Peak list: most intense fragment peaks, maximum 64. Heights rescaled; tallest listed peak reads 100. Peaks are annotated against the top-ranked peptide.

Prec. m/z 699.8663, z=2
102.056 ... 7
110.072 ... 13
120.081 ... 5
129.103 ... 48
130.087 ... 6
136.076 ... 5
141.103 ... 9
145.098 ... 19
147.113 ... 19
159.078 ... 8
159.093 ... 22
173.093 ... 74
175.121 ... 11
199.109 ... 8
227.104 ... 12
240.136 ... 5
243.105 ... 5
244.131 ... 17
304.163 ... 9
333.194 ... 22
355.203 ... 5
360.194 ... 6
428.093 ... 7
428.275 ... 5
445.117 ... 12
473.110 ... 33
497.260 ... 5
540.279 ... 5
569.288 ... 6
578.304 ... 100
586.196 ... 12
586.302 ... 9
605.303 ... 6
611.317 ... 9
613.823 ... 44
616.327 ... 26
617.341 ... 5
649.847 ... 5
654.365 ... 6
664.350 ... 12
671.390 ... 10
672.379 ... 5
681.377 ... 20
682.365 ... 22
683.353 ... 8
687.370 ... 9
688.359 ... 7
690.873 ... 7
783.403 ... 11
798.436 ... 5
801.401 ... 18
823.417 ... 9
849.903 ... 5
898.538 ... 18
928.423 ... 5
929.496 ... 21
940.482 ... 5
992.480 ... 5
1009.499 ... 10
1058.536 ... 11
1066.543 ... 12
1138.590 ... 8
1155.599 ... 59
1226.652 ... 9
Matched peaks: 147.11 -> y1, 333.19 -> y2, 616.33 -> y4, 687.37 -> y5, 801.40 -> y6, 929.50 -> y7, 1155.60 -> y9, 578.30 -> y9^2, 613.82 -> y10^2, 173.09 -> b2, 244.13 -> b3, 783.40 -> b8, 1066.54 -> b10, 129.10 -> y1-H2O, 130.09 -> y1-NH3, 605.30 -> y10-NH3^2, 145.10 -> a2, 199.11 -> internal-PE-CO, 227.10 -> internal-PE, 240.14 -> internal-AAP, 540.28 -> internal-PEKNA, 102.06 -> imm. E, 159.09 -> imm. W
Call: TAAPEKNAPWWK
Reliability: 0.99
Molecular formula: C66H95N17O17
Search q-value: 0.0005
Protein: FecR family protein (SAMN02745219_00178, A0A1M6AKB5)
Protein positions: 365-376
Residues the ladder does not order: T1-A2, P4-E5, P9-W10

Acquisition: The material is from Desulfofundulus sp. TPOSR. Cleavage enzyme: trypsin. For these measurements the instrument was Orbitrap Exploris 480 and fragmentation was done by HCD.